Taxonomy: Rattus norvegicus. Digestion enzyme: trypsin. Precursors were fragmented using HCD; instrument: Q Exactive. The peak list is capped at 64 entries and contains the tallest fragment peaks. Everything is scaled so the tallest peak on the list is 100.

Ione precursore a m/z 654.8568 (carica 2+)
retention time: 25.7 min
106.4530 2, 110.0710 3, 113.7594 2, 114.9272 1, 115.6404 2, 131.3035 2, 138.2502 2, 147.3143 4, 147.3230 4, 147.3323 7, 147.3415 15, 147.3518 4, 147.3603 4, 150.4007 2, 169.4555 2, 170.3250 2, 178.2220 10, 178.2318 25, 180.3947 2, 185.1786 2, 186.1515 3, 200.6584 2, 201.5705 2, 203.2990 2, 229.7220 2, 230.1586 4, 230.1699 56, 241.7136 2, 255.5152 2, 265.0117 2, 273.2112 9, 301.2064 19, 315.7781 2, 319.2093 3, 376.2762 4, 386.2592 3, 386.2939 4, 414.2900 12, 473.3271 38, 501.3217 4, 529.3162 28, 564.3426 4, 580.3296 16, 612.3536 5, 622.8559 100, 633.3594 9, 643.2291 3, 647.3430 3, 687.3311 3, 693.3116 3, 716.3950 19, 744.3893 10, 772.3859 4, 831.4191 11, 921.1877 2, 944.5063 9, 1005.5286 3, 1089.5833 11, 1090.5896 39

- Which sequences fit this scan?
  (+229.16)-AIDM(+15.99)C(+57.02)PK(+229.16) (near certain, 99%)

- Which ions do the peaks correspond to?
  376.2762 [y1+], 473.3271 [y2+], 633.3594 [y3+], 301.2064 [b1+], 414.2900 [b2+], 529.3162 [b3+], 716.3950 [y4-CH4SO+], 831.4191 [y5-CH4SO+], 944.5063 [y6-CH4SO+], 612.3536 [b4-CH4SO+], 772.3859 [b5-CH4SO+], 273.2112 [a1+], 386.2939 [a2+], 501.3217 [a3+], 622.8559 [precursor-CH4SO++], 230.1699 [tag ion]

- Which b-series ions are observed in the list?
  b1, b2 and b3.